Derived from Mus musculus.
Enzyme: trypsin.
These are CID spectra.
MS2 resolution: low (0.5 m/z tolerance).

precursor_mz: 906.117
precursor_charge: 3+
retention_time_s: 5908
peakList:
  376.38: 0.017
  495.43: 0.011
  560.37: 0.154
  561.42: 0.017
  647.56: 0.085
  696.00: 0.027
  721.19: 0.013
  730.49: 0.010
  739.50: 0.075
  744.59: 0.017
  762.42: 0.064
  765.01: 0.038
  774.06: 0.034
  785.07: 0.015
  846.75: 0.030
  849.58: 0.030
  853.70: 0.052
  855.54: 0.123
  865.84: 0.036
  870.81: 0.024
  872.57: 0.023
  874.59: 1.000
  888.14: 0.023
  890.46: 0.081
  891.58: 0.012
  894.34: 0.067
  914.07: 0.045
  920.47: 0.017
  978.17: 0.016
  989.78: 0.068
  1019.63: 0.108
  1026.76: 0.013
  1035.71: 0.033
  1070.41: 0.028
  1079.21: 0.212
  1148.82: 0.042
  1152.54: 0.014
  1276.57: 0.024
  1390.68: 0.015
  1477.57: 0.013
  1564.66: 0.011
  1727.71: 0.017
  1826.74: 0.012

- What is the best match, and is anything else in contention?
  1. [+229.1629]-EFGEDLVEQNSSYVQDSPSK[+229.1629], 0.99

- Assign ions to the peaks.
  560.37 → y3
647.56 → y4
762.42 → y5
890.46 → y6
989.78 → y7
849.58 → y13(2+)
920.47 → b6
1019.63 → b7
1148.82 → b8
1276.57 → b9
1390.68 → b10
696.00 → b10(2+)
739.50 → b11(2+)
914.07 → b14(2+)
1035.71 → b16(2+)
1079.21 → b17(2+)
872.57 → y6-18
774.06 → b12-18(2+)
855.54 → b13-18(2+)
561.42 → y3 iso1
891.58 → y6 iso1

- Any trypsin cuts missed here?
  No missed cleavages.

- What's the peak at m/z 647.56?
  The m/z 647.56 peak is y4, meaning the last 4 residues (SPSK), charge 1+.

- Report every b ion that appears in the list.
  b6, b7, b8, b9, b10, b11, b14, b16 and b17.

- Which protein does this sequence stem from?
  mRNA cap guanine-N(7) methyltransferase (Rnmt, Q9D0L8), residues 48 to 67.